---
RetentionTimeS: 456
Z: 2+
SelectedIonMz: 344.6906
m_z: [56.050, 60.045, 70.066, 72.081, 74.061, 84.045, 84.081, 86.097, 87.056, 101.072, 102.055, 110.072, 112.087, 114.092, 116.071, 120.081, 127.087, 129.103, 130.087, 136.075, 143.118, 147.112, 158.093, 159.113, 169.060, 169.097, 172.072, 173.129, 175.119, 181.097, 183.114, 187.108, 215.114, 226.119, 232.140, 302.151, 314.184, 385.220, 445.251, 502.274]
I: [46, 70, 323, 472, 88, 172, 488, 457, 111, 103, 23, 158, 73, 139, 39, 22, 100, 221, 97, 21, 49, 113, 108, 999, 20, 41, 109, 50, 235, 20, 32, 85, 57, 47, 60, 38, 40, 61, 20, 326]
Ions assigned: 60.045 a1, 72.081 imm. V, 87.056 imm. N, 112.087 imm. R-NH3, 158.093 y1-NH3, 159.113 a2, 169.097 b2-H2O, 172.072 internal-GN, 175.119 y1, 187.108 b2, 215.114 y2-NH3, 226.119 b3-H2O, 232.140 y2, 314.184 y3-NH3, 445.251 y4, 502.274 y5
Match: SVGNVGR (probable)
Modifications: none | Error: +0.4 ppm | Intensity explained: 50% | Bonds covered: 4 of 6 | Stretches of unproven order: S1-V2, N4-V5

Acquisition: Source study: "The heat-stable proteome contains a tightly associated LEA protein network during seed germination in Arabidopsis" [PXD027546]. The sample was prepared from Arabidopsis thaliana. The digestion used trypsin. Fragmentation by HCD; spectra measured on Q Exactive HF.